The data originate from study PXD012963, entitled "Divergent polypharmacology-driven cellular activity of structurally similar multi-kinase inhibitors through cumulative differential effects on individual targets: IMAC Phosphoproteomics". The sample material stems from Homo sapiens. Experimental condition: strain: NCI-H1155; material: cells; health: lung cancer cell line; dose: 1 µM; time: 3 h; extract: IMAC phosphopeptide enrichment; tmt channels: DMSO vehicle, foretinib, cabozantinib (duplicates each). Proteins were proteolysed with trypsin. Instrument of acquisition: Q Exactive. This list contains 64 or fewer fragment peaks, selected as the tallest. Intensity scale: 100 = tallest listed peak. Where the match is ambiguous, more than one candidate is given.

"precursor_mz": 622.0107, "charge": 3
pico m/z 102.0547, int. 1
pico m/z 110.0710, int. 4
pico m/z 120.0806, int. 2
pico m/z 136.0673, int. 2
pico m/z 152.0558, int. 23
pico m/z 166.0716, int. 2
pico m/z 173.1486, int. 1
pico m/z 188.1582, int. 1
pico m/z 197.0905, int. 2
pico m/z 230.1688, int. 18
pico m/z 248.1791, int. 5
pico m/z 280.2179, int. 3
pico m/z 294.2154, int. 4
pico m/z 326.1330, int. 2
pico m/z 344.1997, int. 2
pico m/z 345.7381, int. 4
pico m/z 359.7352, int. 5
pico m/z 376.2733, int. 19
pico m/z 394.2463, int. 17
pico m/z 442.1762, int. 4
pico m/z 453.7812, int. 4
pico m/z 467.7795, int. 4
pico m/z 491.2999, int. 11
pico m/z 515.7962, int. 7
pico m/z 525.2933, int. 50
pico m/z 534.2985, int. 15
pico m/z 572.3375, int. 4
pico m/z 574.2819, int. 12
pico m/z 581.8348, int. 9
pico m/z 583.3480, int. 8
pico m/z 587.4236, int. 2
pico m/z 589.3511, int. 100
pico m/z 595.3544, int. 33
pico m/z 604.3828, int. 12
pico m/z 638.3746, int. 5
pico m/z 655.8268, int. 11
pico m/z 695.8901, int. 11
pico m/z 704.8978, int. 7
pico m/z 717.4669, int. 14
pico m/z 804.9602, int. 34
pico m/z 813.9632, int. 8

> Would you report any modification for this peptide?
Yes. Modification(s): a TMT 6/10/11-plex tag on the N-terminus, a TMT 6/10/11-plex tag on K1, phosphorylation on S3 and a TMT 6/10/11-plex tag on K9.

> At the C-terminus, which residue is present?
Lysine [K].

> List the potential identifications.
[TMT6plex]-K[TMT6plex]MS[Phospho]FDIIDK[TMT6plex] (0.99)

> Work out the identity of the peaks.
imm. F 120.0806; cleaved tag 230.1688; b1^2 294.2154; b2^2 359.7352; y1 376.2733; b3-H3PO4^2 394.2463; b4-H3PO4^2 467.7795; y2 491.2999; b5-H3PO4^2 525.2933; b5^2 574.2819; b6-H3PO4^2 581.8348; b1 587.4236; p-H3PO4^3 589.3511; y3 604.3828; b7-H3PO4^2 638.3746; b8-H3PO4^2 695.8901; y4 717.4669

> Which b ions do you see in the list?
b1, b2 and b5.